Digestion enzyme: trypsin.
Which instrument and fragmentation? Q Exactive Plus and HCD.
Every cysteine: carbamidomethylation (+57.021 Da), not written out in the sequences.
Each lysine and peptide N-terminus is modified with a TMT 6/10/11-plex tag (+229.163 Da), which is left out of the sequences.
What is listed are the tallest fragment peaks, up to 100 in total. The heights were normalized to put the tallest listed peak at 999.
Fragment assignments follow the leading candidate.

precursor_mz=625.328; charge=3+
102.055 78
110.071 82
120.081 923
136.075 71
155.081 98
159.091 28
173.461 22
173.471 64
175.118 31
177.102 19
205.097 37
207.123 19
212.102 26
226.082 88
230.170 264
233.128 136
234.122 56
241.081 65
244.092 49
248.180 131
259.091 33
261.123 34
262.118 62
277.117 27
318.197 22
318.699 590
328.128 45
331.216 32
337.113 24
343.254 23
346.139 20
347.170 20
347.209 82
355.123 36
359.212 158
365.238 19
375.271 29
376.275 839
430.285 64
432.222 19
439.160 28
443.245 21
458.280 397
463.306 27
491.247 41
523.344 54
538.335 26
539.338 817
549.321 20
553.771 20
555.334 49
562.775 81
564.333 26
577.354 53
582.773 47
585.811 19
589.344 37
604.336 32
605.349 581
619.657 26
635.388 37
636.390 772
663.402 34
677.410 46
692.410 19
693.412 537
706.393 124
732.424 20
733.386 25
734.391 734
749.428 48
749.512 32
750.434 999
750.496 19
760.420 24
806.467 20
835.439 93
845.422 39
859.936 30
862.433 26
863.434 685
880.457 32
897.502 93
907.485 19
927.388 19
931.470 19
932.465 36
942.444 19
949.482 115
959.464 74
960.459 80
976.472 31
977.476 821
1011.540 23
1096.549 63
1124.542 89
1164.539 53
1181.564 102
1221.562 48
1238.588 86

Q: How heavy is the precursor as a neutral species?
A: Multiplying (m/z − 1.00728) by 3 gives a neutral mass of 1872.962 Da.

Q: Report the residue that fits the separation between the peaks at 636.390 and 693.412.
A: Peak-to-peak difference 57.022; matches glycine (G), residue mass 57.021.

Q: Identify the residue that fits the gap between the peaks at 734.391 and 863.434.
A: Between the peaks lies a gap of 129.043, matching glutamate (E), for which the residue mass is 129.043.

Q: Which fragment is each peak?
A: Imm-E (102.06); Imm-F (120.08); Imm-Y (136.08); internal GP (155.08); internal FG-CO (177.10); internal FG (205.10); internal GGP (212.10); internal EN-H2O (226.08); cleaved tag (230.17); internal PY-CO (233.13); internal NF-CO (234.12); internal EE-H2O (241.08); internal EN (244.09); internal EE (259.09); internal PY (261.12); internal NF (262.12); internal FE (277.12); y3++ (318.70); a1 (331.22); y4++ (347.21); b1 (359.21); y1 (376.28); a2 (430.29); b2 (458.28); y2 (539.34); a3 (577.35); b3 (605.35); parent-NH3+++ (619.66); y3 (636.39); y4 (693.41); a4 (706.39); b4 (734.39); y5 (750.43); a5 (835.44); b5-H2O (845.42); b5 (863.43); y6 (897.50); a6 (949.48); b6-H2O (959.46); b6 (977.48); y7 (1011.54); a7 (1096.55); b7 (1124.54); b8-NH3 (1164.54); b8 (1181.56); b9-NH3 (1221.56); b9 (1238.59)

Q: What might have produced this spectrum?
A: EVFEENFGGPYK
Probability: 99%

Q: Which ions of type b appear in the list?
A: b1, b2, b3, b4, b5, b6, b7, b8 and b9.

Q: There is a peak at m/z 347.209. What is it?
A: The peak at m/z 347.209 belongs to y4++, i.e. the last 4 residues (GPYK), charge 2+.